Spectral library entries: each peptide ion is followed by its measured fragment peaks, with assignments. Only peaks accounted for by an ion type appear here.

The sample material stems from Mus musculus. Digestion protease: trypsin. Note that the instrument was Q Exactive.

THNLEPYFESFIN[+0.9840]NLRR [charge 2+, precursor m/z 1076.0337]
mz:175.12 int:59 "y1"
mz:228.13 int:13 "int NL"
mz:239.11 int:64 "b2"
mz:353.16 int:36 "b3"
mz:357.17 int:6 "int NLE"
mz:384.23 int:9 "int NLR"
mz:438.24 int:7 "a4"
mz:466.24 int:26 "b4"
mz:499.26 int:6 "int N[+0.9840]NLR"
mz:537.23 int:5 "int EPYF"
mz:541.32 int:25 "y4-17"
mz:558.34 int:100 "y4"
mz:567.29 int:10 "a5"
mz:577.27 int:6 "b5-18"
mz:595.28 int:55 "b5"
mz:656.35 int:11 "y5-17"
mz:673.37 int:30 "y5"
mz:778.89 int:7 "y12^2"
mz:779.39 int:8 "y12^2 13C"
mz:956.98 int:10 "y15^2"
mz:1020.57 int:5 "y8"
mz:1067.03 int:10 "parent-18^2"
mz:1067.52 int:23 "parent-17^2"
mz:1131.52 int:8 "b9"
mz:1149.60 int:6 "y9"
mz:1200.55 int:6 "b10-18"
mz:1218.54 int:6 "b10"
mz:1365.60 int:5 "b11"
mz:1478.68 int:10 "b12"
mz:1538.77 int:13 "y12-18"
mz:1539.76 int:28 "y12-17"
mz:1556.79 int:16 "y12"
mz:1593.71 int:24 "b13"
mz:1668.79 int:6 "y13-17"
mz:1669.78 int:8 "y13-17 13C"
Est. probability: 0.99

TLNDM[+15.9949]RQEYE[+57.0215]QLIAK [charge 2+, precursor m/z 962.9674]
mz:136.08 int:24 "Imm-Y"
mz:147.11 int:56 "y1"
mz:201.12 int:19 "y2-17"
mz:215.14 int:33 "b2"
mz:218.15 int:100 "y2"
mz:301.19 int:12 "a3"
mz:331.23 int:43 "y3"
mz:478.19 int:16 "int YE[+57.0215]Q"
mz:668.28 int:10 "b10-18^2"
mz:741.32 int:20 "b11^2"
mz:930.97 int:53 "parent-64^2"
mz:940.45 int:20 "b8-64"
mz:1004.45 int:28 "b8"
mz:1103.51 int:28 "b9-64"
mz:1167.51 int:42 "b9"
mz:1289.57 int:19 "b10-64"
mz:1353.55 int:26 "b10"
mz:1417.62 int:25 "b11-64"
mz:1481.63 int:17 "b11"
mz:1482.63 int:18 "b11 13C"
mz:1594.71 int:20 "b12"
mz:1643.79 int:21 "b13-64"
Est. probability: 0.90